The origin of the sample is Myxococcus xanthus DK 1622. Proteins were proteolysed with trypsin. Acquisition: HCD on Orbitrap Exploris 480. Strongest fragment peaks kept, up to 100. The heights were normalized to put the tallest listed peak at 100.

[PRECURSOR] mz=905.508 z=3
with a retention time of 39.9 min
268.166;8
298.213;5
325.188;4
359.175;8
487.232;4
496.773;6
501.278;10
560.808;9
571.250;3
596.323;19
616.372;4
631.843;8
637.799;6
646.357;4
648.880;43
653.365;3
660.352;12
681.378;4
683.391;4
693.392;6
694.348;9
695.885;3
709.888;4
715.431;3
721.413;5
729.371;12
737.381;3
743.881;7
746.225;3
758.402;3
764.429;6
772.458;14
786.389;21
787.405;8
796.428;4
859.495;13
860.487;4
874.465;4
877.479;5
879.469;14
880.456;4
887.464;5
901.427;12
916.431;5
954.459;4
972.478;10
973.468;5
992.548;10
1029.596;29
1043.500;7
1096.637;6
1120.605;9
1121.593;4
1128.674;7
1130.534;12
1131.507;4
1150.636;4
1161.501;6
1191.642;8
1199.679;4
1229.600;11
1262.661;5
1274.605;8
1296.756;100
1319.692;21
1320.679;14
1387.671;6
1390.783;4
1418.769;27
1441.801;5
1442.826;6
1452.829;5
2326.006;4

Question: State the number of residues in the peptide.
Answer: It contains 28 residues.

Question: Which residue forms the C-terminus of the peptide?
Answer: K, that is, lysine.

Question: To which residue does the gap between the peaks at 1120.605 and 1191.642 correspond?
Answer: Subtraction gives 71.037, which matches the residue mass of alanine (A) (71.037).

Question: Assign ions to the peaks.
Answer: 616.372 -> y6; 715.431 -> y7 +V; 772.458 -> y8 +G; 859.495 -> y9 +S; 1029.596 -> y11 +GL; 1128.674 -> y12 +V; 1199.679 -> y13 +A; 1296.756 -> y14 +P; 648.880 -> y14 2+; 1452.829 -> y16 +GV; 693.392 -> b6; 764.429 -> b7 +A; 879.469 -> b8 +D; 992.548 -> b9 +L; 496.773 -> b9 2+; 1120.605 -> b10 +Q; 560.808 -> b10 2+; 1191.642 -> b11 +A; 596.323 -> b11 2+; 1262.661 -> b12 +A; 631.843 -> b12 2+; 1319.692 -> b13 +G; 660.352 -> b13 2+; 1418.769 -> b14 +V; 709.888 -> b14 2+; 758.402 -> b15 2+ +P; 268.166 -> internal VPA; 298.213 -> internal LLA; 325.188 -> internal AGVP

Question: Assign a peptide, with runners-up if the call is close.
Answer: LHTDLLADLQAAGVPAVGLSGVDAGLIK
How sure: confident

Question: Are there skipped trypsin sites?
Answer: Missed cleavages: none.

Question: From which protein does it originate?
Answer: Acetylglutamate kinase (argB, Q1D264), residues 104 to 131.